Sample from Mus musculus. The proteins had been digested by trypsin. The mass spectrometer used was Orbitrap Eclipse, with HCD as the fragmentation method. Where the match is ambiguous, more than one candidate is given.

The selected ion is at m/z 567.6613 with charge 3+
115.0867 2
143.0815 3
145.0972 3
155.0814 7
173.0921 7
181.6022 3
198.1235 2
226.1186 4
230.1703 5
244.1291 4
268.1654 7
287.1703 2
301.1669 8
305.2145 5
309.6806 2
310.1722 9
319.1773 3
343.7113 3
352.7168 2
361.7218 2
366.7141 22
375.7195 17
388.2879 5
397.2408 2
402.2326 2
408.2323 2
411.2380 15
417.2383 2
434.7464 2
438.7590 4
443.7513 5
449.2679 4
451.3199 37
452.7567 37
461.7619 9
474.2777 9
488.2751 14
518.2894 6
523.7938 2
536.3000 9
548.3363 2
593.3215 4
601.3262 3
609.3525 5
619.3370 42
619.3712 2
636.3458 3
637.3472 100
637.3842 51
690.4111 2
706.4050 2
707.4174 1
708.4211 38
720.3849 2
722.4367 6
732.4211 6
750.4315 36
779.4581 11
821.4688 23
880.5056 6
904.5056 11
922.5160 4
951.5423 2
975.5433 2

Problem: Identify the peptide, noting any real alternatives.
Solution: [+304.2071]-GSSTIATAAADK[+304.2071]
Probability: 0.99
Other candidates: nothing close

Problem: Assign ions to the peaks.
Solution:
mz,ion
115.0867,internal-AA-CO
143.0815,internal-AA
145.0972,internal-AT-CO
155.0814,internal-AT-H2O
173.0921,internal-AT
226.1186,internal-ATA-H2O
244.1291,internal-ATA
305.2145,intact tag
449.2679,b2
451.3199,y1
518.2894,b3-H2O
536.3000,b3
548.3363,y2-H2O
609.3525,a4
619.3370,b4-H2O
619.3712,y3-H2O
637.3472,b4
637.3842,y3
690.4111,y4-H2O
708.4211,y4
722.4367,a5
732.4211,b5-H2O
750.4315,b5
779.4581,y5
821.4688,b6
880.5056,y6
904.5056,b7-H2O
922.5160,b7
951.5423,y7
975.5433,b8-H2O

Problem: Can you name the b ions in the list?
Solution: b2, b3, b4, b5, b6 and b7.

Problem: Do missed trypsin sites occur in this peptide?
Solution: None.